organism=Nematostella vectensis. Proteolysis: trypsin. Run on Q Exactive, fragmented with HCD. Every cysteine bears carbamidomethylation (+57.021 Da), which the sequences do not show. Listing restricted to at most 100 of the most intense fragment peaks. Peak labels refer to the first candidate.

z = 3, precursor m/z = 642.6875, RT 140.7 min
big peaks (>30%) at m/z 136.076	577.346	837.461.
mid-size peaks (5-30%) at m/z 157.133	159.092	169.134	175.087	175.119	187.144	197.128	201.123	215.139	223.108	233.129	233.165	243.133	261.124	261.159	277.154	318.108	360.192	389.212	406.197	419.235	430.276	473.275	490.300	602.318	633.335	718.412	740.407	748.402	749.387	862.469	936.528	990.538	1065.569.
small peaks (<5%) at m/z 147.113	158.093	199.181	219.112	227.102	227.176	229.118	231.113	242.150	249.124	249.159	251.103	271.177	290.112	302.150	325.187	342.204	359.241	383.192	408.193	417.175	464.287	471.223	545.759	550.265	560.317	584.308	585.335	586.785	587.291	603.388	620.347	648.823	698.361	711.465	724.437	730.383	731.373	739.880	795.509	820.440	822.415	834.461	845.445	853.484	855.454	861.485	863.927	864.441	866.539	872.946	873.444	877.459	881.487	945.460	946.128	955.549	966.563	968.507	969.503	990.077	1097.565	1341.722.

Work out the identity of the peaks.
y1 (175.119), y3 (359.241), y4 (430.276), y5 (577.346), y6 (740.407), y7 (837.461), y7^2 (419.235), y8 (936.528), y9 (1065.569), y11 (1341.722), b2 (261.159), b5 (585.335), b6 (748.402), b7 (861.485), b8 (990.538), y1-NH3 (158.093), y2-NH3 (271.177), y5-NH3 (560.317), y7-NH3 (820.440), y15-NH3^2 (881.487), b6-H2O (730.383), b6-NH3 (731.373), a2 (233.165), internal-PV-CO (169.134), internal-PV (197.128), internal-EV-CO (201.123), internal-LE-CO (215.139), internal-FA (219.112), internal-EV (229.118), internal-PY-CO (233.129), internal-LQ (242.150), internal-LE (243.133), internal-YL-CO (249.159), internal-PY (261.124), internal-YL (277.154), internal-QPV (325.187), internal-LEV (342.204), internal-PVY (360.192), internal-YLE (406.197), internal-PYF (408.193), internal-PVYL (473.275), internal-PYFAA (550.265), internal-PVYLE (602.318), immonium Y (136.076)

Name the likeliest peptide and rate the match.
FLQPVYLEVPYFAALR
Confidence: 0.99

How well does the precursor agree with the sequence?
Compared with the calculated m/z (642.6890), the error amounts to -2.3 ppm.

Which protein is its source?
ZU5 domain-containing protein (NEMVEDRAFT_v1g92223, A7RSW5), residues 88 to 103.

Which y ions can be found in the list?
y1, y3, y4, y5, y6, y7, y8, y9 and y11.

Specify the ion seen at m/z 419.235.
m/z 419.235 is assigned as y7^2, that is, the last 7 residues (PYFAALR), charge 2+.